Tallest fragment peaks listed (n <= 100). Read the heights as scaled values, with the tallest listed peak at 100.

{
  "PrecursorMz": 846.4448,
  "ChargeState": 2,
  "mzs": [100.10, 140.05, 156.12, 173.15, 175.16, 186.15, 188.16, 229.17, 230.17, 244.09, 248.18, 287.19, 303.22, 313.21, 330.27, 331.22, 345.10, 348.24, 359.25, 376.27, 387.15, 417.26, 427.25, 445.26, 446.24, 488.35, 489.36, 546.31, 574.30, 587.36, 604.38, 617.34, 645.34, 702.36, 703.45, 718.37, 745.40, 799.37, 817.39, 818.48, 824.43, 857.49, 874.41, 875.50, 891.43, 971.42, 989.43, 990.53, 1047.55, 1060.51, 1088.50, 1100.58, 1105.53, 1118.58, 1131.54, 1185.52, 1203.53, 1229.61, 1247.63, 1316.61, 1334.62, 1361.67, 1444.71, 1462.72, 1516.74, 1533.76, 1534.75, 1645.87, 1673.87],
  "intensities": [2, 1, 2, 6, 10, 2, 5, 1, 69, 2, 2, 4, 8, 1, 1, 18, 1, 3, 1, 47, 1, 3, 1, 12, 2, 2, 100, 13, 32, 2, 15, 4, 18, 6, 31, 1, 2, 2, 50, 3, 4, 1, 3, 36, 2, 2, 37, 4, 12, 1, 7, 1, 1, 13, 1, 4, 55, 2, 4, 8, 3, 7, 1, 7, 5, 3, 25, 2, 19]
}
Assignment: (tmt)-TNEAGDGDVDIK(tmt)
ID confidence: confident
Mods: a TMT 6/10/11-plex tag on the N-terminus and a TMT 6/10/11-plex tag on K12
Calculated monoisotopic mass: 1690.8779 Da
Bond coverage: 11 of 11
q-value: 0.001
Protein: Calponin-homology (CH) domain-containing protein (NEMVEDRAFT_v1g239614, A7RNL3)
Residues: 1125-1136
Precursor neutral mass: 1690.875 Da
Termini: one end was not made by the enzyme
Fragment ions: 230.17 [intact tag], 244.09 [int NE], 303.22 [a(1)], 331.22 [b(1)], 345.10 [int GDGD], 359.25 [y(1)-NH3], 376.27 [y(1)], 387.15 [int DGDV], 417.26 [a(2)], 427.25 [b(2)-H2O], 445.26 [b(2)], 489.36 [y(2)], 546.31 [a(3)], 574.30 [b(3)], 587.36 [y(3)-NH3], 604.38 [y(3)], 617.34 [a(4)], 645.34 [b(4)], 702.36 [b(5)], 703.45 [y(4)], 799.37 [b(6)-H2O], 817.39 [b(6)], 818.48 [y(5)], 857.49 [y(6)-H2O], 874.41 [b(7)], 875.50 [y(6)], 971.42 [b(8)-H2O], 989.43 [b(8)], 990.53 [y(7)], 1047.55 [y(8)], 1060.51 [a(9)], 1088.50 [b(9)], 1100.58 [y(9)-H2O], 1118.58 [y(9)], 1185.52 [b(10)-H2O], 1203.53 [b(10)], 1229.61 [y(10)-H2O], 1247.63 [y(10)], 1316.61 [b(11)], 1361.67 [y(11)]

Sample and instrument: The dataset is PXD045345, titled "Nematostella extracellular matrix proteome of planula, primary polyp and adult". Origin (species): Nematostella vectensis. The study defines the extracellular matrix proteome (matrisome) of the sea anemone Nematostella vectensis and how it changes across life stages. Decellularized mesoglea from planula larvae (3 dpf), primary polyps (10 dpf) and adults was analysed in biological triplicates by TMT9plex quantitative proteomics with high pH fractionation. The sample: material: decellularized mesoglea (extracellular matrix). The digestion used trypsin. Acquisition was done on Q Exactive.